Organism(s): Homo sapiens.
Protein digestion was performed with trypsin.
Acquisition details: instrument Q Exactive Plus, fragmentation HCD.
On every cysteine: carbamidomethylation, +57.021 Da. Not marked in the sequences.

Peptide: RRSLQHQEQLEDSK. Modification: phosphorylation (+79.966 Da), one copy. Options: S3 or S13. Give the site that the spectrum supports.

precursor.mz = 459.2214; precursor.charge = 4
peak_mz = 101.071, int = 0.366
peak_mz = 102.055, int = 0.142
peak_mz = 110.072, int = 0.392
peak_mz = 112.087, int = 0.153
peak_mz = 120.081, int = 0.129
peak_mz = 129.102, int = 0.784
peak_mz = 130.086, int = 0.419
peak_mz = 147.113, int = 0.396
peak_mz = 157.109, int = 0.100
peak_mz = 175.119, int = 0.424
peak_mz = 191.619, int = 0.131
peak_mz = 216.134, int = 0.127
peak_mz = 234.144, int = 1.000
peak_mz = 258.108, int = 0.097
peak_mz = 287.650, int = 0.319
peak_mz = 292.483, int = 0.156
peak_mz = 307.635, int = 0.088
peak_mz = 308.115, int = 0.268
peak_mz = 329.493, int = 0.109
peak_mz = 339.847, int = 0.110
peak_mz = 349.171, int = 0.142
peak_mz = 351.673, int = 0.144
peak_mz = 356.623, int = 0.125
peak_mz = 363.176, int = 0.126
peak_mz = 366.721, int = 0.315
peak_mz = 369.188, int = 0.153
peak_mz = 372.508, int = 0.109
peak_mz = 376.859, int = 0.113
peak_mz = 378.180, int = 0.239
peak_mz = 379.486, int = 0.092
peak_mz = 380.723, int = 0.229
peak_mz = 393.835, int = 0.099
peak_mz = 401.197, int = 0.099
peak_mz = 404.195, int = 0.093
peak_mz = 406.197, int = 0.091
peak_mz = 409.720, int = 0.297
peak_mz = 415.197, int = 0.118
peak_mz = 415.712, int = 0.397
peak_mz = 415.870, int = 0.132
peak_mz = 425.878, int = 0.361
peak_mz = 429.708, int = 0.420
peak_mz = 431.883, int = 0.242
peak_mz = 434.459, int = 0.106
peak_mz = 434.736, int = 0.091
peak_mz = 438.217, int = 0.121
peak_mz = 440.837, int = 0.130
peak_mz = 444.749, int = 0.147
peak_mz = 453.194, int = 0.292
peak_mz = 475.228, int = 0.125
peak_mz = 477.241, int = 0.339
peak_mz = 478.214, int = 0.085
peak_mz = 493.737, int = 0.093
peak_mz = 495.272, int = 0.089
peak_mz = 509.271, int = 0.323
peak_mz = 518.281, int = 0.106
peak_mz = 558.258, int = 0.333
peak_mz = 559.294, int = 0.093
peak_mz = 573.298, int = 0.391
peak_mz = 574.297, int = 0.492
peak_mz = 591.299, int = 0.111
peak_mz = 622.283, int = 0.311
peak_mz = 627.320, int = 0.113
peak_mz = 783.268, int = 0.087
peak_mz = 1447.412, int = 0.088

Fits S3, not S13: y2 at 234.144, b6^2 at 429.708 and b8^2 at 558.258. site: S3 | peptide: RRS(+79.97)LQHQEQLEDSK.

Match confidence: very strong
Assignments: imm Q = 101.07 | imm E = 102.06 | imm H = 110.07 | imm R-NH3 = 112.09 | y1-H2O = 129.10 | y1-NH3 = 130.09 | y1 = 147.11 | b2^2 = 157.11 | b3-H3PO4^2 = 191.62 | y2-H2O = 216.13 | y2 = 234.14 | internal QE = 258.11 | b7^3 = 329.49 | y3 = 349.17 | b8^3 = 372.51 | b6-H3PO4^2 = 380.72 | b9^3 = 415.20 | b6^2 = 429.71 | b7-H3PO4^2 = 444.75 | y4 = 478.21 | b7^2 = 493.74 | b8-H3PO4^2 = 509.27 | b8^2 = 558.26 | y5 = 591.30 | b9^2 = 622.28